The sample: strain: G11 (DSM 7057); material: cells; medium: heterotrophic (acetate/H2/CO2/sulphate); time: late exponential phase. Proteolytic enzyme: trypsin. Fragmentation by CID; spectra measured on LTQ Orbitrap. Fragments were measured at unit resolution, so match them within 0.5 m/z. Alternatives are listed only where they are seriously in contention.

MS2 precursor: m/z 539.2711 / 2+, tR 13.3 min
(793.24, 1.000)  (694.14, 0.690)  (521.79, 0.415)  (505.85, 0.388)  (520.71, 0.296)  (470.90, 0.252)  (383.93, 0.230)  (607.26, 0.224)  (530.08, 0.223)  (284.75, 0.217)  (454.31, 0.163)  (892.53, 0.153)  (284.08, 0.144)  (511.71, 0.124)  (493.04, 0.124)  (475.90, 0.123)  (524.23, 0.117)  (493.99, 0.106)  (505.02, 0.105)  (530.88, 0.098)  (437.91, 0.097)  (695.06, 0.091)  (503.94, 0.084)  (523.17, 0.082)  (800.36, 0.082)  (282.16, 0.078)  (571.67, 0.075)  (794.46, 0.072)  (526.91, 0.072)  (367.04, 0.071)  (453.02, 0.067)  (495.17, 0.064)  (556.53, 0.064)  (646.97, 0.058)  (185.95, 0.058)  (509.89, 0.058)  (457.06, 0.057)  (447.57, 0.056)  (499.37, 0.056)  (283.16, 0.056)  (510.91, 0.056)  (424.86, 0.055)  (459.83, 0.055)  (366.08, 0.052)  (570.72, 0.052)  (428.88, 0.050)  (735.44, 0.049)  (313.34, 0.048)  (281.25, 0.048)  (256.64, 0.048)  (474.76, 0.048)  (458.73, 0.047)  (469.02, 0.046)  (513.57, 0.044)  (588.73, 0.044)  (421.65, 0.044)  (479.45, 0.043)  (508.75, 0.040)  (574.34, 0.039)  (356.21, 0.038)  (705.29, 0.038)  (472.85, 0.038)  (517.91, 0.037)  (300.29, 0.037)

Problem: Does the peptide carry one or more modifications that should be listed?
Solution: No modifications to list.

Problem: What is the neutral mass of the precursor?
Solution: Evaluating 2 × (m/z − 1.00728) gives 1076.528 Da.

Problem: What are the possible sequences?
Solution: ANVVSSNGAMK
Conf.: firm

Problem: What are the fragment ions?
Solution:
b2	185.95
a4	356.21
b4-H2O	366.08
b4-NH3	367.04
b4	383.93
b5-H2O	453.02
b5	470.90
y10++	503.94
y6	607.26
y7	694.14
y7 13C	695.06
y8	793.24
b9	800.36
y9	892.53

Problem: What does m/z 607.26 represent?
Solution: That peak, m/z 607.26, is y6: the last 6 residues (SNGAMK), charge 1+.